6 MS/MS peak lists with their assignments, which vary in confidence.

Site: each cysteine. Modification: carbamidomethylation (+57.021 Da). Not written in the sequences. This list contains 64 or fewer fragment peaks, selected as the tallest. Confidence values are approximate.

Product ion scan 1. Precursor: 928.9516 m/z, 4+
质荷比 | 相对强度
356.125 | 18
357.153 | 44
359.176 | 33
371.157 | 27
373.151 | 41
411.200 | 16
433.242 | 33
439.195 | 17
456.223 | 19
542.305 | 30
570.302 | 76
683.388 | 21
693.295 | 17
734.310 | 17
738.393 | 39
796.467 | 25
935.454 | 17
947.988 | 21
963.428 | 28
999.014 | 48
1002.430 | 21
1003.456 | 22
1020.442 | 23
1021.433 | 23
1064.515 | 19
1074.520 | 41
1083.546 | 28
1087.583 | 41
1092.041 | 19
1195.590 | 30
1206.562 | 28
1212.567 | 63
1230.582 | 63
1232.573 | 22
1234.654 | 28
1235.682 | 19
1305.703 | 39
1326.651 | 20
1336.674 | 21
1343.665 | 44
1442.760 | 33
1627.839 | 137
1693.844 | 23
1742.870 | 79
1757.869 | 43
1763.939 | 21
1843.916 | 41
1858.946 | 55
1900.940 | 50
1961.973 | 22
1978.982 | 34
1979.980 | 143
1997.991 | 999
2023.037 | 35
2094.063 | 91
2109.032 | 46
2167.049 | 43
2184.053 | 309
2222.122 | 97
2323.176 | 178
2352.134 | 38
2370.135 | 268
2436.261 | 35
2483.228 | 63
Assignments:
433.242	y4
570.302	y5 +H
683.388	y6 +I
796.467	y7 +L
1087.583	y9 +YQ
1234.654	y10 +F
1305.703	y11 +A
1442.760	y12 +H
1627.839	y14 +GQ
1742.870	y15 +N[Deamidated]
1843.916	y16 +T
1900.940	y17 +G
1997.991	y18 +P
2184.053	y20 +GE
2370.135	y21 +W
2483.228	y22 +I
357.153	b4
456.223	b5 +V
734.310	b7 +DY
963.428	b9 +QT
1020.442	b10 +G
1230.582	b12 +PI
1343.665	b13 +I
1979.980	y18-H2O
2109.032	y19-H2O
2167.049	y20-NH3
2352.134	y21-H2O
439.195	b5-NH3
1002.430	b10-H2O
1212.567	b12-H2O
1326.651	b13-NH3
371.157	internal-PGTN[Deamidated]
373.151	internal-WGE
1021.433	b10 isotope
Rank 1: NGNAVDYQTGPIIWGEPGTN[Deamidated]GQHAFYQLIHQGTK
Reliability: 98%
Monoisotopic mass: 3711.7706 Da
Error: +1.8 ppm
Bond coverage: 21 of 33
Species: Enterobacter cloacae
Neutral mass: 3711.777 Da

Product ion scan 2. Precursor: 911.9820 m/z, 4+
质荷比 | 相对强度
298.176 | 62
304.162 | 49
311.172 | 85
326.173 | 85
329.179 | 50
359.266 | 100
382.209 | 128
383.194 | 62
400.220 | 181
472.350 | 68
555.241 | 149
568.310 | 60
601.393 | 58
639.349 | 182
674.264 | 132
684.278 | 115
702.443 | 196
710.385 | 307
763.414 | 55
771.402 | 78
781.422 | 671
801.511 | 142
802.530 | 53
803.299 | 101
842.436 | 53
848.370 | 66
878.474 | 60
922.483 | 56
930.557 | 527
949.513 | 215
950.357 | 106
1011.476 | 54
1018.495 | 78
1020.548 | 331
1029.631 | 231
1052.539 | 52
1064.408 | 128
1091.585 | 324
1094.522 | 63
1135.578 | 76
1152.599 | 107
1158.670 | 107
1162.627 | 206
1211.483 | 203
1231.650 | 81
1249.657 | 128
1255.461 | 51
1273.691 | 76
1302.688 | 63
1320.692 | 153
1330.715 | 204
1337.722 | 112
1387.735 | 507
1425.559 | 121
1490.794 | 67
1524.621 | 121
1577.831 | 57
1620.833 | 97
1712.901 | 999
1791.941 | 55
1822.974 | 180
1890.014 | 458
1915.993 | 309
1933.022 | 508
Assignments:
359.266	y3 +LVK
472.350	y4 +I
601.393	y5 +E
702.443	y6 +T
801.511	y7 +V
930.557	y8 +E
1029.631	y9 +V
1158.670	y10 +E
1273.691	y11 +D
1330.715	y12 +G
1387.735	y13 +G
1712.901	y16 +PDI
329.179	b3 +KEA
400.220	b4 +A
568.310	b6 +PA
639.349	b7 +A
710.385	b8 +A
781.422	b9 +A
878.474	b10 +P
949.513	b11 +A
1020.548	b12 +A
1091.585	b13 +A
1162.627	b14 +A
1249.657	b15 +S
1320.692	b16 +A
1620.833	b18 +K[Carbamyl]E
1933.022	b21 +VNV
311.172	b3-H2O
382.209	b4-H2O
383.194	b4-NH3
763.414	b9-H2O
1231.650	b15-H2O
1302.688	b16-H2O
1915.993	b21-NH3
1822.974	precursor++
326.173	internal-PDI
555.241	internal-PDIGGD
Rank 1: KEAAPAAAAPAAAASAK[Carbamyl]EVNVPDIGGDEVEVTEILVK
Reliability: 85%
Monoisotopic mass: 3643.8945 Da
Error: +1.2 ppm
Bond coverage: 26 of 36
Species: Enterobacter cloacae
Neutral mass: 3643.899 Da

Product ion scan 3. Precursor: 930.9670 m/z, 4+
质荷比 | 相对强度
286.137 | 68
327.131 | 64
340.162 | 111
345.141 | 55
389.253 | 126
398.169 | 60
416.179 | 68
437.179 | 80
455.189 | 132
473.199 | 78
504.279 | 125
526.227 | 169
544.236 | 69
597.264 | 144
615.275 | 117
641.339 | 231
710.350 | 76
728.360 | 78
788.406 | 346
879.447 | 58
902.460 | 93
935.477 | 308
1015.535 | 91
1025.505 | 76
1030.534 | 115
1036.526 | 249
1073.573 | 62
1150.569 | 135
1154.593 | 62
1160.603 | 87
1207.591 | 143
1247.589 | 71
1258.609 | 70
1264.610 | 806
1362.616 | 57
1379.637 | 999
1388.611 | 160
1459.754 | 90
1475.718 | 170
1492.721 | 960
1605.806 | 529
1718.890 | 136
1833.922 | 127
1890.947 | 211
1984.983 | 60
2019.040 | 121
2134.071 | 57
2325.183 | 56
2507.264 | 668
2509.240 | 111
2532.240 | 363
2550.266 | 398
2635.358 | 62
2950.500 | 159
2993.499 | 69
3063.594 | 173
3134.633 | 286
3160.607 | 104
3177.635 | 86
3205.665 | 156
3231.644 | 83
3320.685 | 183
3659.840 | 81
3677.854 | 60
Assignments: none made
Rank 1: no confident match
Neutral mass: 3719.839 Da

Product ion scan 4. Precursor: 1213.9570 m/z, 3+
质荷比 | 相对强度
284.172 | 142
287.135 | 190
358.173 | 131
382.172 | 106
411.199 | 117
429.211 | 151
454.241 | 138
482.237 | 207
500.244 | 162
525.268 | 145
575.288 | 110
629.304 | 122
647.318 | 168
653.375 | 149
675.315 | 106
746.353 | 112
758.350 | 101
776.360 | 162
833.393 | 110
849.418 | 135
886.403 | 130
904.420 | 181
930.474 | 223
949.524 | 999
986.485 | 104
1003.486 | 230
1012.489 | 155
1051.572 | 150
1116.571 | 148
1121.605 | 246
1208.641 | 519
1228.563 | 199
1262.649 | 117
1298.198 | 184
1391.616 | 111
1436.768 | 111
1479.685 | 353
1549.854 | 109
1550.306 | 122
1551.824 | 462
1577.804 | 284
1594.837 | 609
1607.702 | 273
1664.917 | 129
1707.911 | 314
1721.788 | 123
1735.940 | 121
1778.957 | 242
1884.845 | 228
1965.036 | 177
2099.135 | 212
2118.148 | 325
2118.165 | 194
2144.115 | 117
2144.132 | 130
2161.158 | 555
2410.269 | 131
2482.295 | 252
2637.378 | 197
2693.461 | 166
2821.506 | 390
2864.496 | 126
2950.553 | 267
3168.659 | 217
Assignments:
284.172	y2 +HK
653.375	y6
949.524	y9 +PAQ
1121.605	y11 +AT
1208.641	y12 +S
1436.768	y14 +GK[Carbamyl]
1594.837	y16 +GT
1707.911	y17 +I
1778.957	y18 +A
1965.036	y19 +W
2161.158	y21 +PV
1262.649	y24++ +AYE
2637.378	y25 +I
2864.496	y28 +GAV
287.135	b3 +TQG
358.173	b4 +A
429.211	b5 +A
500.244	b6 +A
647.318	b7 +F
776.360	b8 +E
904.420	b10 +GA
1003.486	b11 +V
1116.571	b12 +I
1577.804	y16-NH3
2144.132	y21-NH3
411.199	b5-H2O
482.237	b6-H2O
629.304	b7-H2O
758.350	b8-H2O
886.403	b10-H2O
454.241	internal-PVWA
Rank 1: TQGAAAFEGAVIAYEPVWAIGTGK[Carbamyl]SATPAQAQAVHK
Reliability: 85%
Monoisotopic mass: 3638.8481 Da
Error: +0.3 ppm
Bond coverage: 20 of 35
Species: Enterobacter cloacae
Neutral mass: 3638.849 Da

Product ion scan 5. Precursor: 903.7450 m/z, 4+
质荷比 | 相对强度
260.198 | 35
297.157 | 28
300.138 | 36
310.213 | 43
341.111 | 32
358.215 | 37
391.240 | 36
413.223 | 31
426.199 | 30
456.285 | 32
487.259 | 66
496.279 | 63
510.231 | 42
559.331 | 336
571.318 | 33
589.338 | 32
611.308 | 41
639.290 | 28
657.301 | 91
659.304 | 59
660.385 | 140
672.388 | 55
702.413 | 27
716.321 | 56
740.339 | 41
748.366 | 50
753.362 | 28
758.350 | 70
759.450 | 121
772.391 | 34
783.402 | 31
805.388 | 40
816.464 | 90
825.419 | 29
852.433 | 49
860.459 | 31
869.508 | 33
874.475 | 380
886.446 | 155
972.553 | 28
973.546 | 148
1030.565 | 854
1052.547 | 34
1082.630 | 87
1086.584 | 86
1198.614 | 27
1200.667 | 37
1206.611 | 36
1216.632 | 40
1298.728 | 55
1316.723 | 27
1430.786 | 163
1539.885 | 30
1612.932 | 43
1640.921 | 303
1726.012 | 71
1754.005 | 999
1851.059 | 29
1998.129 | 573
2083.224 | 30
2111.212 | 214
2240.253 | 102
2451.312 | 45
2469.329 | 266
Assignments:
260.198	y2 +LK
391.240	y3 +M
559.331	y5 +PA
660.385	y6 +T
759.450	y7 +V
874.475	y8 +D
973.546	y9 +V
1030.565	y10 +G
1200.667	y12 +GI
456.285	b4
571.318	b5 +N[Deamidated]
869.508	b8 +GKI
1082.630	b10 +NV
1430.786	b13 +PHN
1640.921	b15 +PI
1754.005	b16 +I
1851.059	b17 +P
1998.129	b18 +F
2111.212	b19 +I
2240.253	b20 +E
2469.329	b23 +GDG
310.213	b3-H2O
611.308	b6-NH3
1298.728	b12-H2O
2451.312	b23-H2O
1612.932	a15
1726.012	a16
2083.224	a19
300.138	internal-PAM
358.215	internal-IPF
413.223	internal-PAML
487.259	internal-PFIE
659.304	internal-PFIEGD
672.388	internal-PHNPII
Rank 1: ITLQN[Deamidated]GKINVPHNPIIPFIEGDGIGVDVTPAMLK
Reliability: 98%
Monoisotopic mass: 3610.9433 Da
Error: +2.1 ppm
Bond coverage: 21 of 33
Neutral mass: 3610.951 Da

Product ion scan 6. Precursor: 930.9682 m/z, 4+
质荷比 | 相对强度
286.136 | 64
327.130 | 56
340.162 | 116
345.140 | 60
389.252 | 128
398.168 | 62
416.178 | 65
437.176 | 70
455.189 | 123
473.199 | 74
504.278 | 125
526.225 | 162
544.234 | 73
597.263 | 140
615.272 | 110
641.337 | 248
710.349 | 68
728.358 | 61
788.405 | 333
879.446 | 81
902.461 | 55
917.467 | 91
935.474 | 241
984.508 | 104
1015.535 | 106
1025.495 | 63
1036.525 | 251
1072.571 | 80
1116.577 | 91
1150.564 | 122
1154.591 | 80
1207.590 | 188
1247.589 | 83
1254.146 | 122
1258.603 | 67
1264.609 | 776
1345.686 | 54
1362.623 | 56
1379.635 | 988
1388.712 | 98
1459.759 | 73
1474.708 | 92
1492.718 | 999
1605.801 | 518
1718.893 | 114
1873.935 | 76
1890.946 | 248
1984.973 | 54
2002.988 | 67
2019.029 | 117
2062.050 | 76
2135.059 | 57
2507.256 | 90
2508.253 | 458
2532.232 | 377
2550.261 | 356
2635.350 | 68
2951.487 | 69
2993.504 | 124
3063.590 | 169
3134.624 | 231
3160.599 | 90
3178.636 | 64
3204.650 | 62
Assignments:
389.252	y3 +TIR
504.278	y4 +D
641.337	y5 +H
788.405	y6 +F
935.474	y7 +F
1036.525	y8 +T
1150.564	y9 +N
1207.590	y10 +G
1264.609	y11 +G
1379.635	y12 +D
1492.718	y13 +I
1605.801	y14 +I
1718.893	y15 +I
917.467	y16++ +D
1890.946	y17 +G
2019.029	y18 +K
2507.256	y22
2993.504	y26
473.199	b6
544.234	b7 +A
615.272	b8 +A
728.358	b9 +I
1474.708	b15
2002.988	b20
1247.589	y11-NH3
3160.599	y28-NH3
340.162	b5-H2O
455.189	b6-H2O
526.225	b7-H2O
597.263	b8-H2O
710.349	b9-H2O
1025.495	b12-H2O
1984.973	b20-H2O
286.136	internal-GDI
345.140	internal-AGTD
416.178	internal-DKGD
Rank 1: AGAGTDAAIDSLK[Carbamyl]PYLDKGDIIIDGGNTFFHDTIR
Reliability: 80%
Alternatives: AGAGTDAAIDSLKPYLDK[Carbamyl]GDIIIDGGNTFFHDTIR 5%
The site of the modification is ambiguous.
Species: Enterobacter cloacae
Neutral mass: 3719.844 Da

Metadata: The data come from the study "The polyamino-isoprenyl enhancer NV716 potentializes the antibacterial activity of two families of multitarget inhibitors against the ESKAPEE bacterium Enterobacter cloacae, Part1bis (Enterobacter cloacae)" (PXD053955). Source species: Enterobacter cloacae. Proteolysis: trypsin. Mass spectrometer: Q Exactive Plus. Charge deconvolution was applied to those fragments whose charge was readable.